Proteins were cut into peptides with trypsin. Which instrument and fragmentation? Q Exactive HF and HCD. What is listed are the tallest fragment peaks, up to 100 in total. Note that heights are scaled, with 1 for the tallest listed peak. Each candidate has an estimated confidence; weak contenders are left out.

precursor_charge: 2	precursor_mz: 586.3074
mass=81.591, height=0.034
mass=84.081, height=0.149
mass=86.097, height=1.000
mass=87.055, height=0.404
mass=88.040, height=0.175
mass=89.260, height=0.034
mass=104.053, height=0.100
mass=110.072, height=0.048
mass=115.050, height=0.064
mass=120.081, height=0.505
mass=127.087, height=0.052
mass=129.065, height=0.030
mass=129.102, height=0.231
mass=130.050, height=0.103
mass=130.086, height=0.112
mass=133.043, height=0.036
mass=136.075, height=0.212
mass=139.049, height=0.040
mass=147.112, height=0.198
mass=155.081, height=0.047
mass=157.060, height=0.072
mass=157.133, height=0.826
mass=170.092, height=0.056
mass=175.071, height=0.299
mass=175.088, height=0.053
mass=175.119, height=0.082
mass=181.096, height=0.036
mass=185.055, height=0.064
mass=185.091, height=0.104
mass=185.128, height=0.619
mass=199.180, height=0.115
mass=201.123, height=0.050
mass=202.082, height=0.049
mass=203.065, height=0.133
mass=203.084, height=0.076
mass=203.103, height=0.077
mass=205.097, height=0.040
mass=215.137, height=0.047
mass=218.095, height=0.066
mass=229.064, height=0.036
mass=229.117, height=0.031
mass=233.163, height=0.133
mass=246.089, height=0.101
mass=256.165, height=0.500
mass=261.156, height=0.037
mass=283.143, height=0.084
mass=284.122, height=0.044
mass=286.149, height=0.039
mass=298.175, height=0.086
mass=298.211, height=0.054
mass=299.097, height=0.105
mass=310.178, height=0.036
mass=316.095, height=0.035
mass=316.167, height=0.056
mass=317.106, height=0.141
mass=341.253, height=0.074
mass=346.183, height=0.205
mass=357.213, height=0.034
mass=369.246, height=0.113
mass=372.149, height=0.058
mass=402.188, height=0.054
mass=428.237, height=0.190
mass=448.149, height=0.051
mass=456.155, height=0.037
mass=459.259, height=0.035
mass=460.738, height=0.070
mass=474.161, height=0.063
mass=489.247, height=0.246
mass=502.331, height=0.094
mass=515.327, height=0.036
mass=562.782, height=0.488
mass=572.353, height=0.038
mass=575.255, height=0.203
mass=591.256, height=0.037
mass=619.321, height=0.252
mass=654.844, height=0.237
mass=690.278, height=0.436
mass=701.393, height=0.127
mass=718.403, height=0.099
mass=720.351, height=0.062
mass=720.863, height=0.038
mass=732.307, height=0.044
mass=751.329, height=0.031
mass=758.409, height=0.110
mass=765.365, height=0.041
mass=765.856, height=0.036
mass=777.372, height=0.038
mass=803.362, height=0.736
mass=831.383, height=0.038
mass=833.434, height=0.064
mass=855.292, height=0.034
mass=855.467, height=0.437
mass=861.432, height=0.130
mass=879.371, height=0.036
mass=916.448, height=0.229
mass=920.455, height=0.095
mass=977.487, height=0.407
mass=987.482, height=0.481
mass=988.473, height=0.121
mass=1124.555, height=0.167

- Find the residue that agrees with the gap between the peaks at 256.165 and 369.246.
  The distance between the peaks is 113.081, which fits the residue mass of leucine or isoleucine (L/I), 113.084.

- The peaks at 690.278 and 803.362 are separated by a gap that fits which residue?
  The match is leucine or isoleucine (L/I): gap 113.084, residue mass 113.084.

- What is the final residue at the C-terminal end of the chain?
  Arginine, symbol R.

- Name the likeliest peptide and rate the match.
  AIAILDNDGNR
Certainty: confident

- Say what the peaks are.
  175.119	y1
346.183	y3
575.255	y5
690.278	y6
803.362	y7
402.188	y7^2+
916.448	y8
987.482	y9
185.128	b2
256.165	b3
369.246	b4
157.133	a2
341.253	a4
298.211	int IAI
86.097	imm. L/I
87.055	imm. N
88.040	imm. D

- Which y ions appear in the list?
  y1, y3, y5, y6, y7, y8 and y9.

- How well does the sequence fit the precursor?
  Error +0.8 ppm vs. calculated m/z 586.3069.